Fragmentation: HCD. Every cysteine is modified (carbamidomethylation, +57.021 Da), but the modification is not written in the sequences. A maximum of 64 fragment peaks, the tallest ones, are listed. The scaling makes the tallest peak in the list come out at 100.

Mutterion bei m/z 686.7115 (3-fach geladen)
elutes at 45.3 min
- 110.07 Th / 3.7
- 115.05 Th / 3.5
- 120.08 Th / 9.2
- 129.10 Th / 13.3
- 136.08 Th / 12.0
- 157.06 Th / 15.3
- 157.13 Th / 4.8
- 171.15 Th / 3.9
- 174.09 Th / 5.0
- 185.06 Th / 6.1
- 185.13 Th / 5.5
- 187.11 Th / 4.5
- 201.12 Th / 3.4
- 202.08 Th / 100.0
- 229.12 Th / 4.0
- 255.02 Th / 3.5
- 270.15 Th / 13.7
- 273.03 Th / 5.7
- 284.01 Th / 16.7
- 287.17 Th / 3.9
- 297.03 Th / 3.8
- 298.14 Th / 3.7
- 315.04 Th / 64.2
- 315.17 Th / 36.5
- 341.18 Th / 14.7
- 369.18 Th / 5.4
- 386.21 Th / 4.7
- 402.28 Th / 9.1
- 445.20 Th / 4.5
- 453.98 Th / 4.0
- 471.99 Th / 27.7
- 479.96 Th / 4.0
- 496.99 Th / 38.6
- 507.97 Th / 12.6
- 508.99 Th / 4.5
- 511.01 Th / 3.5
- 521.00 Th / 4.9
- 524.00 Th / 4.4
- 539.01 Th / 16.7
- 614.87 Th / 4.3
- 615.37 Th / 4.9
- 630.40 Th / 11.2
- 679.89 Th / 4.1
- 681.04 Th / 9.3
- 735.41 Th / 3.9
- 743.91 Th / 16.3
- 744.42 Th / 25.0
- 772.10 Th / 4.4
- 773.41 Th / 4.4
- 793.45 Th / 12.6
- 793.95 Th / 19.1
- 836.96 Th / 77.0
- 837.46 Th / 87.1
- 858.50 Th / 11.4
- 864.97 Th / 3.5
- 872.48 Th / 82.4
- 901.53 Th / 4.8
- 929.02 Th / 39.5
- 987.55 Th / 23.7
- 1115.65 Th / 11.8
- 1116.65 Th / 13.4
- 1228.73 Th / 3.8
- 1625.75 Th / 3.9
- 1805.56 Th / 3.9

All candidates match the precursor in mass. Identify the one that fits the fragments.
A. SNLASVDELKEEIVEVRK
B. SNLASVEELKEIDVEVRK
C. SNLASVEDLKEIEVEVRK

Choice B, SNLASVEELKEIDVEVRK. The number of matched b and y ions is 10 for A, 15 for B and 10 for C.

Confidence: confident
Fragment matches:
y1-H2O	129.10
internal LA-CO	157.13
a2	174.09
b2-NH3	185.06
internal LA	185.13
internal SV	187.11
internal VE-CO	201.12
b2	202.08
internal VE	229.12
a3	287.17
b3-NH3	298.14
b3	315.17
b4-NH3	369.18
b4	386.21
y3	402.28
internal SVEE	445.20
y10^2	614.87
y10^2 13C	615.37
y5	630.40
prec-NH3^3	681.04
y12^2	743.91
y13^2	793.45
y13^2 13C	793.95
y14^2	836.96
y14^2 13C	837.46
y7	858.50
y15^2	872.48
y16^2	929.02
y8	987.55
y9	1115.65
y9 13C	1116.65
y10	1228.73